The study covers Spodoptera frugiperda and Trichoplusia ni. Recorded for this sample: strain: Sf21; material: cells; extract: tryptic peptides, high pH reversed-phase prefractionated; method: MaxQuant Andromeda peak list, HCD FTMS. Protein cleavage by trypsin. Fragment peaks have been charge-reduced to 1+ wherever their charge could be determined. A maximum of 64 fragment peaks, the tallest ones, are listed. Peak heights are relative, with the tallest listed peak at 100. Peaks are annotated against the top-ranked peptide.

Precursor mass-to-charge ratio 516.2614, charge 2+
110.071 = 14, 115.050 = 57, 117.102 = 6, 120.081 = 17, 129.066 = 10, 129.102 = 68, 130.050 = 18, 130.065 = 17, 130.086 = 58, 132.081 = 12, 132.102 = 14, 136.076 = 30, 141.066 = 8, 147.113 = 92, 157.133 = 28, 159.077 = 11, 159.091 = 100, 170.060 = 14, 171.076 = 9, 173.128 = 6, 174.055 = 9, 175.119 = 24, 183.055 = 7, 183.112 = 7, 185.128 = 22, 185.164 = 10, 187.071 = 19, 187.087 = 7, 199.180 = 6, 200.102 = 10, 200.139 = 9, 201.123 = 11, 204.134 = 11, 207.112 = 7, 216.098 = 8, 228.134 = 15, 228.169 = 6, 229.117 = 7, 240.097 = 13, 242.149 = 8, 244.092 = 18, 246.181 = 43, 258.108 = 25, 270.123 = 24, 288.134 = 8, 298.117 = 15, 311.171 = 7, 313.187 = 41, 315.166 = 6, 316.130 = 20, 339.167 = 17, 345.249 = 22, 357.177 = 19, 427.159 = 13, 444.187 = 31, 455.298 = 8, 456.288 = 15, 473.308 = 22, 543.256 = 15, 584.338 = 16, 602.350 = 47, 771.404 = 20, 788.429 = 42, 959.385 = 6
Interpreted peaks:
* 115.050 = b2
* 129.102 = y1-H2O
* 130.086 = y1-NH3
* 147.113 = y1
* 159.077 = int GE-CO
* 159.091 = Imm-W
* 187.071 = int GE
* 200.139 = int QV-CO
* 216.098 = a3
* 228.134 = int QV
* 228.169 = y2-H2O
* 240.097 = int EQ-H2O
* 244.092 = b3
* 246.181 = y2
* 258.108 = int EQ
* 288.134 = int EW-CO
* 298.117 = int EW-H2O
* 316.130 = int EW
* 339.167 = int EQV-H2O
* 345.249 = y3
* 357.177 = int EQV
* 444.187 = int WEQ
* 455.298 = y4-H2O
* 473.308 = y4
* 543.256 = int WEQV
* 584.338 = y5-H2O
* 602.350 = y5
* 771.404 = y6-NH3
* 788.429 = y6
Peptide call: GGEWEQVVK
Probability: 99%
Modified residues: none
Monoisotopic mass: 1030.5084 Da
Precursor mass error: -0.1 ppm
Share of listed intensity explained: 65%
Bonds covered: 7 of 8
Observed mass: 1030.508 Da
Residues whose order the peaks leave open: none